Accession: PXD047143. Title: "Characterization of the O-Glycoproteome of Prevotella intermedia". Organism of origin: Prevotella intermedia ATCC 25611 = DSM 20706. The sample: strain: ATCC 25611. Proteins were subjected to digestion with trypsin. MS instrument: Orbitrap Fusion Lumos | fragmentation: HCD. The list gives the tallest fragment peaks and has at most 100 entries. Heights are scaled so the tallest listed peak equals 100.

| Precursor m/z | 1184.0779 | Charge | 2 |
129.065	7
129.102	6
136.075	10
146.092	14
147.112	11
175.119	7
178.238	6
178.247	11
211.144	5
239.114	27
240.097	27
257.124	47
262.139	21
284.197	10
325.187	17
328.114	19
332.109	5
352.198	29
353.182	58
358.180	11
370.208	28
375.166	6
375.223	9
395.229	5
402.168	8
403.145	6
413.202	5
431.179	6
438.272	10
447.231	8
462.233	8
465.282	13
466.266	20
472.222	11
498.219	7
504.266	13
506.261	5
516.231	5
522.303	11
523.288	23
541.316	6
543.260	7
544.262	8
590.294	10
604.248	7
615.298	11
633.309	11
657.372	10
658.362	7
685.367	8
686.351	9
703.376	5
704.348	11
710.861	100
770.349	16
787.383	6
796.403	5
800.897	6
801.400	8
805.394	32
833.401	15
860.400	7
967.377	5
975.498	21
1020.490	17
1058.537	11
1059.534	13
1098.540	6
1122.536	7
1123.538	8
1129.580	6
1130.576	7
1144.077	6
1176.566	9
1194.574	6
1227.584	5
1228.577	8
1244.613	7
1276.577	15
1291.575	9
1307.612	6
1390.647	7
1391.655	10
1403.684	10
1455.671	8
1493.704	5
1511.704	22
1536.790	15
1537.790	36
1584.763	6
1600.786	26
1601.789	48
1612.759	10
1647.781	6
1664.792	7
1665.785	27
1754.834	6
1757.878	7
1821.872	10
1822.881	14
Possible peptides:
  QQILGYPLM(ox)NAM(ox)GITAEEIDK (prob. 99%)
Mods: oxidation on M9 and oxidation on M12
Error: -3.6 ppm
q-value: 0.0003
Measured neutral mass: 2366.141 Da
Order not shown by the fragments: L4-Y6, P7-M9, N10-A11, G13-I14
What each peak is:
353.182,b3-NH3
1601.789,y15-CH4SO isotope
257.124,b2
805.394,y7
352.198,b3-H2O
370.208,b3
240.097,b2-NH3
239.114,b2-H2O
1600.786,y15-CH4SO
523.288,b5-NH3
262.139,y2
975.498,y9
466.266,b4-NH3
465.282,b4-H2O
1059.534,y10-CH4SO isotope
504.266,y4
472.222,int. PLM(ox)N
147.112,y1
1058.537,y10-CH4SO
615.298,y5-H2O
522.303,b5-H2O
704.348,y6
633.309,y5
358.180,int. PLM(ox)
136.075,immonium Y
1391.655,y13-CH4SO isotope
284.197,int. ILG
375.223,y3
686.351,b6-NH3
685.367,b6-H2O
1123.538,y10 isotope
1390.647,y13-CH4SO
543.260,int. PLM(ox)NA
1664.792,y15
1122.536,y10
1307.612,y12
431.179,int. TAEE
787.383,y7-H2O
375.166,int. LM(ox)N
129.102,y1-H2O
703.376,b6
Probable second peptide in the scan: ASEDLVAATPDTTDLVNYSGAMK (2+, m/z 1185.06): b4 403.145, b5 516.231, y7 770.349, y14 1511.704, y15 1612.759, y17 1754.834